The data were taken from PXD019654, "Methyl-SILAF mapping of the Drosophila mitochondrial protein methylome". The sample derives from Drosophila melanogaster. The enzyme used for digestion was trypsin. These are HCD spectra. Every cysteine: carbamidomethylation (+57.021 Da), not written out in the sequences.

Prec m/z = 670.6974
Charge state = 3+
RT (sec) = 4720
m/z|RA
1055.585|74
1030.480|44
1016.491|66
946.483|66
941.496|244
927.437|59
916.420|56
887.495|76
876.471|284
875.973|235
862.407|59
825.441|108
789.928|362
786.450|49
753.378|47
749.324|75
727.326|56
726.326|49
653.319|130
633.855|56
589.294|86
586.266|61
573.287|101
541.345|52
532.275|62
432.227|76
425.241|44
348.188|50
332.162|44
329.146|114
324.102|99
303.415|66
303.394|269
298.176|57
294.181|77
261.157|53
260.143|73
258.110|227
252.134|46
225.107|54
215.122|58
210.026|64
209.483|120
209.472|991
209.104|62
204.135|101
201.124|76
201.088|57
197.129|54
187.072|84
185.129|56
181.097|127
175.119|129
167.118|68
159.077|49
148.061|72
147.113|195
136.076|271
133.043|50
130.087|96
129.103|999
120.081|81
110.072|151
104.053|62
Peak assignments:
  147.113 y1
  204.135 y2
  348.188 y4
  532.275 y6
  589.294 y7
  749.324 y8
  862.407 y9
  789.928 y16^2
  825.441 y17^2
  875.973 y18^2
  941.496 y19^2
  260.143 b2
  181.097 b3^2
  432.227 b4
  129.103 y1-H2O
  130.087 y1-NH3
  252.134 int. PGP
  329.146 int. PSGS
  104.053 imm(M)
  133.043 imm(C(cam))
  876.471 y18^2 M+1
Ranking:
#1 KMTAPGPRPLVLCGPSGSGK: 99%
Elemental formula: C86H148N26O25S2; Theoretical neutral mass: 2009.0550 Da; Intensity explained: 44%; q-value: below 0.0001; Source protein: Guanylate kinase (oya, Q9VTB3); Species: Drosophila melanogaster; Measured neutral mass: 2009.070 Da; Order taken from the database: P5-V11, P15-S16, G17-S18